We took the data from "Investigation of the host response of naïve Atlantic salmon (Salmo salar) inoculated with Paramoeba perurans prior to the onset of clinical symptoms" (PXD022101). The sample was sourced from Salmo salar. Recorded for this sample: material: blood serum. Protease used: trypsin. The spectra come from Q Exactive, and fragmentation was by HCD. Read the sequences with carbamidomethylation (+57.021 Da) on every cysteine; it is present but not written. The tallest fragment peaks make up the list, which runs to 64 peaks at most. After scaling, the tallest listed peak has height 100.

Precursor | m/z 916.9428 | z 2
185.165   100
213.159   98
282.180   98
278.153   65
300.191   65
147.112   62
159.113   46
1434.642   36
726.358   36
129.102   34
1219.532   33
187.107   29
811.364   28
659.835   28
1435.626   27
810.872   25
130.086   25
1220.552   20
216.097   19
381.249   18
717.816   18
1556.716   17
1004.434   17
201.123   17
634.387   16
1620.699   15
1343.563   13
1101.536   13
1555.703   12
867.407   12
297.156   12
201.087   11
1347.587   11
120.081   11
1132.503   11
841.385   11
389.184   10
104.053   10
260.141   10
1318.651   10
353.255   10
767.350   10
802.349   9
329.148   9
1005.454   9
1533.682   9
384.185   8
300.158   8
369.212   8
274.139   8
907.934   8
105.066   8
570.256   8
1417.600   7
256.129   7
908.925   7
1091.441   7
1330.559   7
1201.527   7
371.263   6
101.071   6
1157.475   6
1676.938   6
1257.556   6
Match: VLSVSQSQYDRYEMK
Est. probability: 0.99
PTMs: none; Calculated mass: 1831.8774 Da; Precursor error: -3.5 ppm; Matched intensity: 75%; Backbone bonds with an ion: 13 of 14; From protein: Venom factor isoform X1 (LOC106592053, A0ABM3DZ83); Residues: 1655-1669
Ion assignments:
185.165   100 "a2"
213.159   98 "b2"
282.180   98 "b3-18"
278.153   65 "y2"
300.191   65 "b3"
147.112   62 "y1"
159.113   46 "internal-SV-28"
1434.642   36 "y11"
726.358   36 "y5"
129.102   34 "y1-18"
1219.532   33 "y9"
187.107   29 "internal-SV"
811.364   28 "n/a"
659.835   28 "n/a"
1435.626   27 "n/a"
810.872   25 "y13^2+"
130.086   25 "y1-17"
1220.552   20 "n/a"
216.097   19 "internal-SQ"
381.249   18 "b4-18"
717.816   18 "y11^2+"
1556.716   17 "n/a"
1004.434   17 "y7"
201.123   17 "internal-LS"
634.387   16 "n/a"
1620.699   15 "n/a"
1343.563   13 "n/a"
1101.536   13 "n/a"
1555.703   12 "n/a"
867.407   12 "y14^2+"
297.156   12 "n/a"
201.087   11 "n/a"
1347.587   11 "y10"
120.081   11 "n/a"
1132.503   11 "y8"
841.385   11 "y6"
389.184   10 "y3-18"
104.053   10 "Imm-M"
260.141   10 "y2-18"
1318.651   10 "n/a"
353.255   10 "n/a"
767.350   10 "y12^2+"
802.349   9 "y13-17^2+"
329.148   9 "n/a"
1005.454   9 "n/a"
1533.682   9 "y12"
384.185   8 "n/a"
300.158   8 "n/a"
369.212   8 "n/a"
274.139   8 "internal-SVS"
907.934   8 "precursor-18^2+"
105.066   8 "n/a"
570.256   8 "y4"
1417.600   7 "y11-17"
256.129   7 "internal-SVS-18"
908.925   7 "n/a"
1091.441   7 "n/a"
1330.559   7 "y10-17"
1201.527   7 "y9-18"
371.263   6 "n/a"
101.071   6 "Imm-Q"
1157.475   6 "n/a"
1676.938   6 "n/a"
1257.556   6 "n/a"